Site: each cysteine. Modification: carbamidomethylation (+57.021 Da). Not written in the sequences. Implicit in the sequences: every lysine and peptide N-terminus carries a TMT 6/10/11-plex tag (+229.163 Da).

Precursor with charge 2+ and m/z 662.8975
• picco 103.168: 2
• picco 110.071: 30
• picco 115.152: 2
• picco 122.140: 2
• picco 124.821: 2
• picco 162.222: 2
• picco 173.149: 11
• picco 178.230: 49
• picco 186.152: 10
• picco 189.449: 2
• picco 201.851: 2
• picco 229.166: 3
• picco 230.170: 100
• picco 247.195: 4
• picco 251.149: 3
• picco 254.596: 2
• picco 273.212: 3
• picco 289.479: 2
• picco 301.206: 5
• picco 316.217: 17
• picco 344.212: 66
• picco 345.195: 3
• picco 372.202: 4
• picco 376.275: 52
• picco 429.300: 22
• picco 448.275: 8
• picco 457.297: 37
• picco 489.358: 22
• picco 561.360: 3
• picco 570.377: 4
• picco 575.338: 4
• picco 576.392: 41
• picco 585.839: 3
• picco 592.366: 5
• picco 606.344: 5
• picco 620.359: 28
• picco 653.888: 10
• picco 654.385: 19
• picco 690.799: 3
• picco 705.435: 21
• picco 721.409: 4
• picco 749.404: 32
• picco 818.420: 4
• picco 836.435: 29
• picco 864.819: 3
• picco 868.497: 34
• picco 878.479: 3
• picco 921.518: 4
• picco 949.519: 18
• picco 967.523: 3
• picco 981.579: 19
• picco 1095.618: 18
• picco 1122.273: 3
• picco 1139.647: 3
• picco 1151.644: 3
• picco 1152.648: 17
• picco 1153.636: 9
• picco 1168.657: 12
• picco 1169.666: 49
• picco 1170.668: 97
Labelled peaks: 230.170 -> intact tag, 344.212 -> b1, 376.275 -> y1, 576.392 -> y3, 457.297 -> b2, 868.497 -> y5, 749.404 -> b4, 836.435 -> b5, 620.359 -> b3, 429.300 -> a2, 489.358 -> y2, 705.435 -> y4, 654.385 -> parent-NH3^2+, 981.579 -> y6, 949.519 -> b6, 316.217 -> a1, 653.888 -> parent-H2O^2+, 592.366 -> a3, 921.518 -> a6, 818.420 -> b5-H2O, 721.409 -> a4
Proposed peptide: NLYESIK
Match confidence: confident, 99%
Formula: C55[13C]8H103N11[15N]2O17; Mass error: +0.0 ppm; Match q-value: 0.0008

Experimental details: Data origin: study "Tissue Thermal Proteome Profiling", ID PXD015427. Source species: Rattus norvegicus. The protease used was trypsin. Note that the data were acquired on Q Exactive with HCD fragmentation.